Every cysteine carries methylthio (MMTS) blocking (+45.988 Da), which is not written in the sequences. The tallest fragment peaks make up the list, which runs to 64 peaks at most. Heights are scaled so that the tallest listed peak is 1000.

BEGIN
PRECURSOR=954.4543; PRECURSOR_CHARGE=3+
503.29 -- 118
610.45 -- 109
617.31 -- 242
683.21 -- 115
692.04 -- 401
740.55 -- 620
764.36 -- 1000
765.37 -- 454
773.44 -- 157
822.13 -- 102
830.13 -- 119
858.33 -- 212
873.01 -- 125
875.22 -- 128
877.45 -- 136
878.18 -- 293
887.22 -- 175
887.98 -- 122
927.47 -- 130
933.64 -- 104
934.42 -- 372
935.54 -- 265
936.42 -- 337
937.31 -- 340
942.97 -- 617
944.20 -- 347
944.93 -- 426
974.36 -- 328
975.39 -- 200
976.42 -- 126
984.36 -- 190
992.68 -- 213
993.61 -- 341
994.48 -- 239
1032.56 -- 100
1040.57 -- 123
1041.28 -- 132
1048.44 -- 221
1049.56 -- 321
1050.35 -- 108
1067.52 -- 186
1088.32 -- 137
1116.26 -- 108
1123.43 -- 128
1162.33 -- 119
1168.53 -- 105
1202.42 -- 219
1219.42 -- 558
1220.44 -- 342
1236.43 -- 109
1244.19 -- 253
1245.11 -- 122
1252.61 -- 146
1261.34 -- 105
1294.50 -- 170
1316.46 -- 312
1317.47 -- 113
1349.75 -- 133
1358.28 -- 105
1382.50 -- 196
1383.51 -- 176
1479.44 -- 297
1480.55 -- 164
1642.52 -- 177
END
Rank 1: LVQANSDFVNNNYYGNNGIFNEVQK [tentative, 50%]; LVQANSDFVNNNYYGNNGLFNEVQK [tentative, 50%]
I/L variants: identical fragment masses.
Observed mass: 2860.341 Da
Annotation for the leading candidate: y6 at 764.36; b13++ at 740.55; y11 at 1219.42; y6 M+1 at 765.37; y16++ at 944.93; y12++ at 692.04; y8 at 934.42; y11 M+1 at 1220.44; y17++ at 993.61; b9 at 974.36; b19++ at 1049.56; b12 at 1316.46; b13 at 1479.44; y8 M+1 at 935.54; y5 at 617.31; y9 at 1048.44; b11 at 1202.42; b18++ at 992.68; b8-NH3 at 858.33; b9 M+1 at 975.39; y12 at 1382.50; y18++ at 1067.52; y12 M+1 at 1383.51; y15++ at 887.22; b23++ at 1294.50; b13 M+1 at 1480.55; y13++ at 773.44; b10 at 1088.32; y7 at 877.45; b8 at 875.22; b20++ at 1123.43; b19-H2O++ at 1040.57; y14++ at 830.13; y10 at 1162.33; y4 at 503.29; b12 M+1 at 1317.47; y11++ at 610.45; y22++ at 1261.34; y20++ at 1168.53; b24++ at 1358.28

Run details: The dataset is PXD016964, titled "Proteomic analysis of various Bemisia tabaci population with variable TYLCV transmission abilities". The sample analysed here came from Bemisia tabaci. Experimental condition: material: whole adult insects; medium: cotton seedlings. Enzyme used for proteolysis: trypsin. Which instrument? LTQ Orbitrap Velos. Fragments were measured at unit resolution, so match them within 0.5 m/z.